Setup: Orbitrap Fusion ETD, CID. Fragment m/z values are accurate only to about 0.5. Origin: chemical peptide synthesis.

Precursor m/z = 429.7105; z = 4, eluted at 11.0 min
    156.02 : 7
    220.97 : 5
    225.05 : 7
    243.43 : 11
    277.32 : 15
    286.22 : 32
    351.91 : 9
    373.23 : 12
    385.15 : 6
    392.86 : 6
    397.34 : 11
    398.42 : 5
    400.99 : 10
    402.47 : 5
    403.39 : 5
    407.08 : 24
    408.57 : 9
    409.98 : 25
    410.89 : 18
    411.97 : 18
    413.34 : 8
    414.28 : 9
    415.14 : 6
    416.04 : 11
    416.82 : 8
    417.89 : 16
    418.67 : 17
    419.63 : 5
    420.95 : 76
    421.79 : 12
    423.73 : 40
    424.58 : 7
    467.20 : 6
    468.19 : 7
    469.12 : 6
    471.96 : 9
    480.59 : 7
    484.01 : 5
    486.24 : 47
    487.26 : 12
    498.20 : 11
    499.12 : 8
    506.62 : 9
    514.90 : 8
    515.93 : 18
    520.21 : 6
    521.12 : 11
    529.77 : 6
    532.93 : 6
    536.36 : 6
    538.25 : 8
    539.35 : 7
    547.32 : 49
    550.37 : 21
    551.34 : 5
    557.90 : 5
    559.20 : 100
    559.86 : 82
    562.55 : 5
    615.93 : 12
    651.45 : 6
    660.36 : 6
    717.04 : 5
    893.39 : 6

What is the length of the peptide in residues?
Length: 14 residues.

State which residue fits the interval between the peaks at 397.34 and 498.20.
Gap 100.86: threonine (T), residue mass 101.05.

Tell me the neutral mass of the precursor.
A neutral mass of 1714.813 Da follows from (m/z − 1.00728) × 4.

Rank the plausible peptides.
NRNTLSHHEETLQH
Confidence in the match: 99%
Next best: none found

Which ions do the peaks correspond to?
156.02  y1
397.34  y3
498.20  y4
893.39  y7
515.93  y8 2+
559.20  y9 2+
373.23  y9 3+
615.93  y10 2+
385.15  b3
486.24  b4
407.08  b10 3+
660.36  b11 2+
717.04  b12 2+
521.12  b13 3+
550.37  y9-H2O 2+
468.19  b4-H2O
471.96  b8-H2O 2+
487.26  b4 M+1

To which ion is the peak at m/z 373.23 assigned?
Peak at m/z 373.23, assigned y9 3+: the last 9 residues (SHHEETLQH), charge 3+.

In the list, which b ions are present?
b3, b4, b10, b11, b12 and b13.

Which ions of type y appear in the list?
y1, y3, y4, y7, y8, y9 and y10.